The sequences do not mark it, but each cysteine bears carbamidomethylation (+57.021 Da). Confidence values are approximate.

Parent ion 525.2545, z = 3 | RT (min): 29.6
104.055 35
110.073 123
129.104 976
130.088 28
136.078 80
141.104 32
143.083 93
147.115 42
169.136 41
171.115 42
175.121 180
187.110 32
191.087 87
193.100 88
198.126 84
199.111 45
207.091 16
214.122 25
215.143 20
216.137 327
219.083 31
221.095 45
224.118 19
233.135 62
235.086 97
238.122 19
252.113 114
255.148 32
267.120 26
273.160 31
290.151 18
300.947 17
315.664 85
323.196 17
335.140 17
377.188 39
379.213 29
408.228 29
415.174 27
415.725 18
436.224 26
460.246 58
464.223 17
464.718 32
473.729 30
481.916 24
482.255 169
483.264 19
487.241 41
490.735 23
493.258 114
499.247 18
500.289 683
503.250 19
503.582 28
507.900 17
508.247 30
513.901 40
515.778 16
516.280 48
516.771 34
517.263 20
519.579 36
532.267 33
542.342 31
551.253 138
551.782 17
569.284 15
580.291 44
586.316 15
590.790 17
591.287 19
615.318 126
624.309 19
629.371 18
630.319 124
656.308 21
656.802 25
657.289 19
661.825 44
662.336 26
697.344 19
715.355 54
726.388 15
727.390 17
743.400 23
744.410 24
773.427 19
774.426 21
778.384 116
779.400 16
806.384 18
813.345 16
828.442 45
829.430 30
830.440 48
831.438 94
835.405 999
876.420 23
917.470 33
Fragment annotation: 175.12 -> y(1) +R | 379.21 -> y(3) +FG | 493.26 -> y(4) +N | 630.32 -> y(5) +H | 315.66 -> y(5)++ | 743.40 -> y(6) +I | 830.44 -> y(7) +S | 415.73 -> y(7)++ | 917.47 -> y(8) +S | 551.78 -> y(10)++ +NA | 580.29 -> y(11)++ +G | 661.83 -> y(12)++ +Y | 487.24 -> y(13)+++ +H | 252.11 -> b(2) +NH | 415.17 -> b(3) +Y | 657.29 -> b(6) +GNA | 235.09 -> b(2)-NH3 | 813.35 -> b(8)-H2O | 224.12 -> a(2) | 519.58 -> precursor-NH3+++ | 110.07 -> immonium H | 136.08 -> immonium Y
Possible peptides: {"NHYGNASSIHNFGR": "99%"}
Modifications: none; Precursor error: +14.9 ppm; Share of listed intensity explained: 19%; Cleavages seen: 11 of 13; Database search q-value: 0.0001; Protein: cysteine desulfurase (RAK27_16445, A0AAW9K7R8); Protein positions: 28-41; Taxon: Carnobacterium maltaromaticum; Neutral mass: 1572.742 Da
Likely also present: SKGYDPIDR [z=2] - 216.14 -> b(2) | 273.16 -> b(3) | 290.15 -> y(2) | 436.22 -> b(4) | 500.29 -> y(4) | 551.25 -> b(5) | 615.32 -> y(5) | 778.38 -> y(6) | 835.41 -> y(7) | 876.42 -> b(8)

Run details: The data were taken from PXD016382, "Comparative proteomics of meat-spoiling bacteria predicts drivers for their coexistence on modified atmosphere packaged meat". The sample: material: bacterial cells; medium: meat simulation medium; time: exponential growth phase. The protease here was trypsin. Which instrument and fragmentation? Q Exactive HF-X and HCD.